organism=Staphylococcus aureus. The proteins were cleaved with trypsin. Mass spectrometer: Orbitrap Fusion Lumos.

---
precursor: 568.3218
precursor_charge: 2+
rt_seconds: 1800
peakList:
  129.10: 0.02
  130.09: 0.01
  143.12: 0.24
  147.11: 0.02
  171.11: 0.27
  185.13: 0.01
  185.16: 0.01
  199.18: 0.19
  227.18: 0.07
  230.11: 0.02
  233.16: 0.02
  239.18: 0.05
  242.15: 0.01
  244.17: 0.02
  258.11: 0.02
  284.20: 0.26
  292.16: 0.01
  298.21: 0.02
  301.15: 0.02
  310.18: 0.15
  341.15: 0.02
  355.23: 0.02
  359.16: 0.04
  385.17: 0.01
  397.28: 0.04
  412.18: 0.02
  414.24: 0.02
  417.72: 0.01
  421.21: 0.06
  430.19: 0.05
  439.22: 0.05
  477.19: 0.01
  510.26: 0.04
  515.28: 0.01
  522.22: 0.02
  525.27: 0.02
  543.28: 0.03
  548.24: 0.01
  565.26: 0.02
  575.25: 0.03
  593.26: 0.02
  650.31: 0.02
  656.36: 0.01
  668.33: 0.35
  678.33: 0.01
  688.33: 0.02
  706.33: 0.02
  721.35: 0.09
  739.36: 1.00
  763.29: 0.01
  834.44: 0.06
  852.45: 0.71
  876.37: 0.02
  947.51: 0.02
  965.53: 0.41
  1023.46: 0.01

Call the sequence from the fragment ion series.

The precursor m/z of 568.3218 at charge 2+ translates to a neutral mass of 1134.629 Da.

y series, C-terminal end first, starting from the mass of water plus a proton (19.018):
y1 147.11: +128.09 = K
y2 310.18: +163.07 = Y
y3 439.22: +129.04 = E
y4 510.26: +71.04 = A
y6 668.33: +158.07 = possibly A + S, or G + T
y7 739.36: +71.03 = A
y8 852.45: +113.09 = L/I
y9 965.53: +113.08 = L/I
Going from the last y ion to the whole peptide (MH+): 170.11 = possibly A + V, or G + L/I

Starting from a proton (1.007), the b series reads from the N-terminus:
b2 171.11: +170.10 = possibly A + V, or G + L/I
b3 284.20: +113.09 = L/I
b4 397.28: +113.08 = L/I

From these steps alone: [170.10]LLA[158.07]AEYK. Mass does not tell L from I, so L stands for either.

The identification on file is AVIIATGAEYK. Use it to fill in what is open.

170.10 = AV (calculated 170.106)
158.07 = TG (calculated 158.069)
Whole peptide: calculated 1134.628 Da, measured 1134.629.

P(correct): 0.99
Matched peaks: 147.11 y1 | 310.18 y2 | 439.22 y3 | 510.26 y4 | 668.33 y6 | 739.36 y7 | 852.45 y8 | 965.53 y9 | 171.11 b2 | 284.20 b3 | 397.28 b4 | 129.10 y1-H2O | 130.09 y1-NH3 | 292.16 y2-H2O | 421.21 y3-H2O | 650.31 y6-H2O | 721.35 y7-H2O | 834.44 y8-H2O | 417.72 y8-H2O++ | 947.51 y9-H2O | 143.12 a2 | 185.13 int IA | 199.18 int II-CO | 227.18 int II | 230.11 int ATG | 258.11 int GAE | 298.21 int IIA | 301.15 int ATGA | 359.16 int TGAE